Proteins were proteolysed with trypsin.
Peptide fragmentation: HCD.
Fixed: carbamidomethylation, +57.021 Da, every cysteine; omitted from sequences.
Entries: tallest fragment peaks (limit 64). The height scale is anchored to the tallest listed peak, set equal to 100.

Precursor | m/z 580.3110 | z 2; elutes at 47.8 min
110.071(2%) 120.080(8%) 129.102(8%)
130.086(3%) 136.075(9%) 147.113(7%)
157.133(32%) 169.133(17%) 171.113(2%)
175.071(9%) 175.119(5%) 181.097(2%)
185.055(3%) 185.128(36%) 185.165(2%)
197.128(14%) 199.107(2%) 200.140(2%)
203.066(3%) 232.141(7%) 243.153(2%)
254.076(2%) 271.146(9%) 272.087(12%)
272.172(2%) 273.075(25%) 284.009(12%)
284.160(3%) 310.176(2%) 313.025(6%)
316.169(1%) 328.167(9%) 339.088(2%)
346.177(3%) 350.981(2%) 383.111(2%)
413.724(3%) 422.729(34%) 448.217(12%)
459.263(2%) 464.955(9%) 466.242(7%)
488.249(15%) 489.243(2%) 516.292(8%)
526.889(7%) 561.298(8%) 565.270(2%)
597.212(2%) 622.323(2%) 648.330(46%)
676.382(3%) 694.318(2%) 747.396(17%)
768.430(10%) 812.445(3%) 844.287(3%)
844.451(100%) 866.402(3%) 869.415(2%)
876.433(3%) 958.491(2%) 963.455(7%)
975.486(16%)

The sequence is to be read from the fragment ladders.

The precursor at m/z 580.3110, charge 2+, has a neutral mass of 1158.607 Da.

y ladder as read from the C-terminus, with water plus a proton (19.018) as the base:
y1 175.119: +156.101 = R
y2 232.141: +57.022 = G
y4 448.217: +216.076 = a gap, perhaps D + T, or E + S
y5 561.298: +113.081 = L/I
y6 648.330: +87.032 = S
y7 747.396: +99.066 = V
y8 844.451: +97.055 = P
y9 975.486: +131.035 = M
Subtract the last y ion from the whole peptide (MH+): 184.13 = a gap, perhaps A + L/I

b series (read from the N-terminus; start 1.007, a proton):
b2 185.128: +184.121 = a gap, perhaps A + L/I
b3 316.169: +131.041 = M

Sequence with mass gaps: <184.121>MPVSL<216.076>GR. Any L could be I.

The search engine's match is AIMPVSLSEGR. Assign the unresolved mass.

184.121: AI, 184.121 by calculation
216.076: SE, 216.075 by calculation
Peptide mass: 1158.607 Da (calculated).

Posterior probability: 99%
Ions assigned: 157.133 -> a_2, 169.133 -> internal-PV-CO, 175.119 -> y_1, 185.128 -> b_2, 197.128 -> internal-PV, 232.141 -> y_2, 284.160 -> internal-PVS, 316.169 -> b_3, 328.167 -> internal-MPV, 413.724 -> y_8-H2O++, 422.729 -> y_8++, 448.217 -> y_4, 488.249 -> y_9++, 561.298 -> y_5, 648.330 -> y_6, 747.396 -> y_7, 844.451 -> y_8, 975.486 -> y_9